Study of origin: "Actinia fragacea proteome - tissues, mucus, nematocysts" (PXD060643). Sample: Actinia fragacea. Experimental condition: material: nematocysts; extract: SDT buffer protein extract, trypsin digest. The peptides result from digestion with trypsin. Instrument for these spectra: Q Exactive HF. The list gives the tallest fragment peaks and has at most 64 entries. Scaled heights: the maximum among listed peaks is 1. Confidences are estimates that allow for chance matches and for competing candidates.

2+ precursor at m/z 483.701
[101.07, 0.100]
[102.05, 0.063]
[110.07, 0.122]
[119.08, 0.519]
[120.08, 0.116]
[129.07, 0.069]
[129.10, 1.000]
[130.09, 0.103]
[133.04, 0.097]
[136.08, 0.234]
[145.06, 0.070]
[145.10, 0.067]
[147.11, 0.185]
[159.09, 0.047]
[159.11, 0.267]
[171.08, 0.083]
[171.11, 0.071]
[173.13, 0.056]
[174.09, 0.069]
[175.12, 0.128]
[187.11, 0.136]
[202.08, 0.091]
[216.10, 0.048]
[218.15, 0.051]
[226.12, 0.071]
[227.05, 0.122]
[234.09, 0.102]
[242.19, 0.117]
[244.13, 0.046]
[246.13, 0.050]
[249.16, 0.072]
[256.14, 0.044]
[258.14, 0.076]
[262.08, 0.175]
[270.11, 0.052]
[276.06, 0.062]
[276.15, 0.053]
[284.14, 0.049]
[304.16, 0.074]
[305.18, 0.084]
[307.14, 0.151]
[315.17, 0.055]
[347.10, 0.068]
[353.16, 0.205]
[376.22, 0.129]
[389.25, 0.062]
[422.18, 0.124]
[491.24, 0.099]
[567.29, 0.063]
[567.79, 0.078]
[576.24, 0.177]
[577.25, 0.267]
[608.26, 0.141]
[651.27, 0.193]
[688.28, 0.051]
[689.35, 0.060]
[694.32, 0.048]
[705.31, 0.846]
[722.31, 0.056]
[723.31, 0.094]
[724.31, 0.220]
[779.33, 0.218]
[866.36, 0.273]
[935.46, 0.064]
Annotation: 705.31 [y5], 353.16 [y5 2+], 262.08 [b2], 608.26 [y4], 175.12 [y1], 422.18 [y3], 234.09 [a2], 133.04 [Imm-C(cam)], 688.28 [y5-NH3], 159.09 [Imm-W]
First choice: TC[+57.0215]PWSC[+57.0215]R
How sure: fairly confident, 95%
Other possibilities: none
Modifications: carbamidomethylation on C2 and carbamidomethylation on C6
Elemental formula: C39H59N13O12S2
Calculated monoisotopic mass: 965.3848 Da
Cleavages seen: 4 of 6
From protein: Uncharacterized protein LOC116291117 (LOC116291117, A0A6P8HCD2)
Order not fixed by the main ion series: T1-C2, S5-C6